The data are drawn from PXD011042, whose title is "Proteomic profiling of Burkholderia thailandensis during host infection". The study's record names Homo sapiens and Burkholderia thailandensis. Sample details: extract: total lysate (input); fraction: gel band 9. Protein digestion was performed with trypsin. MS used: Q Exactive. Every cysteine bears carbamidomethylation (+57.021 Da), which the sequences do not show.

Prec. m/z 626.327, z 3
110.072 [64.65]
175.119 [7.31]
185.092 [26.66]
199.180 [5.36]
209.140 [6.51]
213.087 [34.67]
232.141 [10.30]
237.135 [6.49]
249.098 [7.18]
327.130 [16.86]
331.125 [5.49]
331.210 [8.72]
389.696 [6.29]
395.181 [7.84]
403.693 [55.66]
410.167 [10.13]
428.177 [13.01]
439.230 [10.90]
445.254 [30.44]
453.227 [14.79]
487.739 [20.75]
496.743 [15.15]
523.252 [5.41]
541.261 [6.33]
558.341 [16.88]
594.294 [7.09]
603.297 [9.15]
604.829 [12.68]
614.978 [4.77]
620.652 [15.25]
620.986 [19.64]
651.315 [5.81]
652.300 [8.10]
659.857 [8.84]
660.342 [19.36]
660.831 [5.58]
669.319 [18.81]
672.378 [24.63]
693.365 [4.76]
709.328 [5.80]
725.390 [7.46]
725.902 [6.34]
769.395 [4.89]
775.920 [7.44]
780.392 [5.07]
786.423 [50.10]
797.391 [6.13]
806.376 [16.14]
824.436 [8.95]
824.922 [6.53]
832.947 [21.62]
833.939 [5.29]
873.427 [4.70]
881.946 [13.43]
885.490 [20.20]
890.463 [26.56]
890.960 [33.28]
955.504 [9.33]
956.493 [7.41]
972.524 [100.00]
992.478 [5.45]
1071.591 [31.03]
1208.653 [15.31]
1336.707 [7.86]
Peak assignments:
y1	175.12
y2	232.14
y3	331.21
y4	445.25
y5	558.34
y6	672.38
y7	786.42
y8	885.49
y9	972.52
y10	1071.59
y11	1208.65
y11(2+)	604.83
y12	1336.71
y14(2+)	775.92
y15(2+)	832.95
y16(2+)	890.46
b2	213.09
b3	327.13
b4	428.18
b5	541.26
b6	669.32
b7	806.38
b7(2+)	403.69
b8(2+)	453.23
b9	992.48
b9(2+)	496.74
b11(2+)	603.30
y7-NH3	769.40
y9-NH3	955.50
y12-H2O(2+)	659.86
y12-NH3(2+)	660.34
y15-NH3(2+)	824.44
y16-NH3(2+)	881.95
b4-H2O	410.17
b5-H2O	523.25
b6-H2O	651.32
b6-NH3	652.30
b7-NH3(2+)	395.18
b9-H2O(2+)	487.74
b11-H2O(2+)	594.29
a2	185.09
precursor-NH3(3+)	620.65
int(HV-CO)	209.14
int(HV)	237.14
int(DNT)	331.13
imm(H)	110.07
precursor-NH3(3+) 13C	620.99
y16(2+) 13C	890.96
Leading candidate: PDNTIQHVSVNNLNVGR
Confidence in the match: 0.99
Mods: none | Chemical formula: C78H129N27O27 | Matched intensity: 90% | Cleavages seen: 16 of 16 | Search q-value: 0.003 | Peptide ends: one end was not made by the enzyme | Stretches of unproven order: none